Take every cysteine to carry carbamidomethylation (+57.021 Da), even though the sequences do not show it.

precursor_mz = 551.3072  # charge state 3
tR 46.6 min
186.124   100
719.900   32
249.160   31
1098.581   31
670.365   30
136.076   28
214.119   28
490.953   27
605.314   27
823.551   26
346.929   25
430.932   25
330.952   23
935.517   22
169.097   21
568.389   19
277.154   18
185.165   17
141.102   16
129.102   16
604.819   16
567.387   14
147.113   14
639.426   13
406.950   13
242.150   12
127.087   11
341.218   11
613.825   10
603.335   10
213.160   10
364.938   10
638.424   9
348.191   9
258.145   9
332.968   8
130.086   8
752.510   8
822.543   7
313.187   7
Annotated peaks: y(1) +K = 147.113 | y(5) = 603.335 | y(8) +GFK = 935.517 | y(9) +Y = 1098.581 | y(10) 2+ +Q = 613.825 | y(11) 2+ +L = 670.365 | y(12) 2+ +V = 719.900 | b(2) +NV = 214.119 | b(3) +V = 313.187 | y(1)-H2O = 129.102 | y(1)-NH3 = 130.086 | y(2)-H2O = 258.145 | y(10)-H2O 2+ = 604.819 | y(10)-NH3 2+ = 605.314 | a(2) = 186.124 | VL-CO internal = 185.165 | VL internal = 213.160 | LQ internal = 242.150 | VLQ internal = 341.218 | Imm-Y = 136.076
Top hit: NVVLQYGFKVEVEK
Confidence: confident
Lower-ranked matches: none found
Modifications: none
Precursor mass error: +1.0 ppm
Bonds covered: 7 of 13
Source protein: Carnosine N-methyltransferase (CARNMT1, Q8N4J0)
Position in protein: 366-379
Species: Homo sapiens
Neutral mass: 1650.900 Da
Probably co-isolated: YLAIAPPIIK, charge 2, m/z 549.85; its peaks: b(2) = 277.154 | b(3) = 348.191 | y(5) = 567.387 | y(6) = 638.424 | y(8) = 822.543

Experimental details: Taxon: Homo sapiens. The peptides come from proteins digested with trypsin. Fragmentation used: HCD.